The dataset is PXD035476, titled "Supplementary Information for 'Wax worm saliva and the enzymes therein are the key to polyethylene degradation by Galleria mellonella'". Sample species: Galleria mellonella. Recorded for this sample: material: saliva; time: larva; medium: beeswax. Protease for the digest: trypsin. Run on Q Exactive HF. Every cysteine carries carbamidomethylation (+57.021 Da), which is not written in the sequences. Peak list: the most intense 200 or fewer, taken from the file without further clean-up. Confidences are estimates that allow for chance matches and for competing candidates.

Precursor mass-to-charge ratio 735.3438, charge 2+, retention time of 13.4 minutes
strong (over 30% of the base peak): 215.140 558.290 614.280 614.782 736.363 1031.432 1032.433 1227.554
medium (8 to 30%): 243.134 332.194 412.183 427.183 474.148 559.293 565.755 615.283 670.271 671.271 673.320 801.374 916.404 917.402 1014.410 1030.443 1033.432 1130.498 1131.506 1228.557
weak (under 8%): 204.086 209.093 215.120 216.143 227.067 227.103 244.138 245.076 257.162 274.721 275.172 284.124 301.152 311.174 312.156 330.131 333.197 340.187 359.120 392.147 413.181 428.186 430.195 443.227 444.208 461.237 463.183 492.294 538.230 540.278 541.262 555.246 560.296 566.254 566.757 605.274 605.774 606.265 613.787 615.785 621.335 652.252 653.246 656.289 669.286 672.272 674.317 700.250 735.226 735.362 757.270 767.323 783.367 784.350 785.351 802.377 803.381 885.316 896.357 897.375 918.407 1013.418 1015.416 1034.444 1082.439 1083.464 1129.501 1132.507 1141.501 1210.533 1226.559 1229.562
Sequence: IEPVN[Deamidated]DQDPEGQK (0.99)
Molecular formula: C61H96N16O26 | Calculated monoisotopic mass: 1468.6682 Da | Precursor mass error: +3.3 ppm | Share of listed intensity explained: 82% | Cleavages seen: 10 of 12 | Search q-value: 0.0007 | Protein's organism: Galleria mellonella
Interpreted peaks:
| m/z | ion |
|---|---|
| 209.093 | internal EP-18 |
| 215.140 | a2 |
| 216.143 | a2 isotope |
| 227.103 | internal EP |
| 243.134 | b2 |
| 244.138 | b2 isotope |
| 257.162 | y2-18 |
| 275.172 | y2 |
| 284.124 | internal PEG |
| 312.156 | internal PVN[Deamidated] |
| 330.131 | internal VN[Deamidated]D |
| 332.194 | y3 |
| 333.197 | y3 isotope |
| 340.187 | b3 |
| 359.120 | internal N[Deamidated]DQ |
| 412.183 | internal PEGQ |
| 427.183 | internal PVN[Deamidated]D |
| 428.186 | internal PVN[Deamidated]D isotope |
| 443.227 | y4-18 |
| 444.208 | y4-17 |
| 461.237 | y4 |
| 474.148 | internal N[Deamidated]DQD |
| 540.278 | y5-18 |
| 541.262 | y5-17 |
| 555.246 | internal PVN[Deamidated]DQ |
| 558.290 | y5 |
| 559.293 | y5 isotope |
| 560.296 | y5 2nd isotope |
| 565.755 | y10^2+ |
| 566.254 | y10^2+ isotope |
| 566.757 | y10^2+ 2nd isotope |
| 605.274 | y11-18^2+ |
| 614.280 | y11^2+ |
| 614.782 | y11^2+ isotope |
| 615.283 | y11^2+ 2nd isotope |
| 615.785 | y11^2+ 3rd isotope |
| 656.289 | y6-17 |
| 670.271 | internal PVN[Deamidated]DQD |
| 671.271 | internal PVN[Deamidated]DQD isotope |
| 672.272 | internal PVN[Deamidated]DQD 2nd isotope |
| 673.320 | y6 |
| 674.317 | y6 isotope |
| 783.367 | y7-18 |
| 784.350 | y7-17 |
| 785.351 | y7-17 isotope |
| 801.374 | y7 |
| 802.377 | y7 isotope |
| 803.381 | y7 2nd isotope |
| 916.404 | y8 |
| 917.402 | y8 isotope |
| 918.407 | y8 2nd isotope |
| 1013.418 | y9-18 |
| 1014.410 | y9-17 |
| 1015.416 | y9-17 isotope |
| 1031.432 | y9 |
| 1032.433 | y9 isotope |
| 1033.432 | y9 2nd isotope |
| 1034.444 | y9 3rd isotope |
| 1130.498 | y10 |
| 1131.506 | y10 isotope |
| 1132.507 | y10 2nd isotope |
| 1210.533 | y11-17 |
| 1227.554 | y11 |
| 1228.557 | y11 isotope |
| 1229.562 | y11 2nd isotope |